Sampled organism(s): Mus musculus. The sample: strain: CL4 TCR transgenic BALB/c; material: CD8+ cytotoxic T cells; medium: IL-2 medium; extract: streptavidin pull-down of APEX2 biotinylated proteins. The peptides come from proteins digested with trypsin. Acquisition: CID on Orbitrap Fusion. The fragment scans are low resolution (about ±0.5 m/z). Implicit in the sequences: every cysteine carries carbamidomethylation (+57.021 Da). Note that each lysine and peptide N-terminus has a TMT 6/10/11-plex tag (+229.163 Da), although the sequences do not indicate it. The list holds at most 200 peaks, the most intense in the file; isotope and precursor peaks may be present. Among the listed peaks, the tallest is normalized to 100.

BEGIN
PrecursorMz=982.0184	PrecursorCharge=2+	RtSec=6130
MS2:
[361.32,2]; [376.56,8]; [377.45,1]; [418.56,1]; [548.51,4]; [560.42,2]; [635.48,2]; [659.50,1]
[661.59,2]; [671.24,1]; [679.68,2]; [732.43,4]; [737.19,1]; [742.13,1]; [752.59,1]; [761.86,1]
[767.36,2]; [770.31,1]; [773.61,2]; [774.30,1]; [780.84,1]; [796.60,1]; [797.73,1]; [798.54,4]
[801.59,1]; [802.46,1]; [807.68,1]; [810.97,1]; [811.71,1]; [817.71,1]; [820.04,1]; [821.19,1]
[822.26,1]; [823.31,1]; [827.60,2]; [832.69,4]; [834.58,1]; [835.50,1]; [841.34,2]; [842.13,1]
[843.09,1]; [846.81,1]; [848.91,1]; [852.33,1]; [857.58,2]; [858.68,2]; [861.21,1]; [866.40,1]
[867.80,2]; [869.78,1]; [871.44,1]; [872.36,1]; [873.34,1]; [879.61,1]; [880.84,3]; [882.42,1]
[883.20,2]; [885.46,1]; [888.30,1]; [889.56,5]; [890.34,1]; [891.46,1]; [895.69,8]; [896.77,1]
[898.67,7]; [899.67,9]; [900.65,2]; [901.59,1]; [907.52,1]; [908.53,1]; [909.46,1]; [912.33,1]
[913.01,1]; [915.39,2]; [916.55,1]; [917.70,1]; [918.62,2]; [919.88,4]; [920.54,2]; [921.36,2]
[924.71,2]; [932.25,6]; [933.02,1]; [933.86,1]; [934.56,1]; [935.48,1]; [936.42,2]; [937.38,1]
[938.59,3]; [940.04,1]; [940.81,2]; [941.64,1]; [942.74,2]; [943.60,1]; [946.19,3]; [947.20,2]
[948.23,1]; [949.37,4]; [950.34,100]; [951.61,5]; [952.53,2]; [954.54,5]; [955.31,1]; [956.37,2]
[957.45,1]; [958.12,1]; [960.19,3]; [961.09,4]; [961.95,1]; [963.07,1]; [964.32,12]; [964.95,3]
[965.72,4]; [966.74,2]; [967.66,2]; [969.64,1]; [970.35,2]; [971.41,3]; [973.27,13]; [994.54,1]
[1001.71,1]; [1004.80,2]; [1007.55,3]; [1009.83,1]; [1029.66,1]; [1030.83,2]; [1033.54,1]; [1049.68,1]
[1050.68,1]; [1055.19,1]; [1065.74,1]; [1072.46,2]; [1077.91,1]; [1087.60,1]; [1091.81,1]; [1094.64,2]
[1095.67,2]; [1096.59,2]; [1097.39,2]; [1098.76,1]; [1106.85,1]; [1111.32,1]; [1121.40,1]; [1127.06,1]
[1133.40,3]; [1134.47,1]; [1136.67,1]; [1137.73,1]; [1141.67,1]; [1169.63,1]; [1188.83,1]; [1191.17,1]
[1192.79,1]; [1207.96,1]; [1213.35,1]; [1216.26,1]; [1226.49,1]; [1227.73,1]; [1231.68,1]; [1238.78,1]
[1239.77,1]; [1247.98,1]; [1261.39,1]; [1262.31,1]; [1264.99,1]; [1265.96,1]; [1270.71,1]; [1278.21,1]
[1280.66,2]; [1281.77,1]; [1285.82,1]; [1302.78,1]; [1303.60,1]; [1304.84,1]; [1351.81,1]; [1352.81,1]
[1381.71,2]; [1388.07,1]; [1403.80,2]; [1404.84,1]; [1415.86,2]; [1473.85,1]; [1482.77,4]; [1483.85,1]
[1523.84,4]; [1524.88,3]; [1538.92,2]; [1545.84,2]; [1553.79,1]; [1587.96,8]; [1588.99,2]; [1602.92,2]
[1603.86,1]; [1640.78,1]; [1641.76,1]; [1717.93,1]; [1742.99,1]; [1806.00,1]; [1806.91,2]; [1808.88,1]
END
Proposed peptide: MGPPSQAM[+15.9949]WALGDK
Posterior probability: 75%
Competing matches: MGPPSQAMW[+15.9949]ALGDK 10%
Protein: Acetyl-CoA carboxylase 1 (Acaca, Q5SWU9)
Location: 229-242
Measured neutral mass: 1962.022 Da
Ions assigned (first sequence):
- 376.56: y1
- 377.45: y1 M+1
- 548.51: y3
- 661.59: y4
- 773.61: y12^2+
- 827.60: b6
- 898.67: b7
- 918.62: y6
- 973.27: precursor-H2O^2+
- 1587.96: b13
- 1588.99: b13 M+1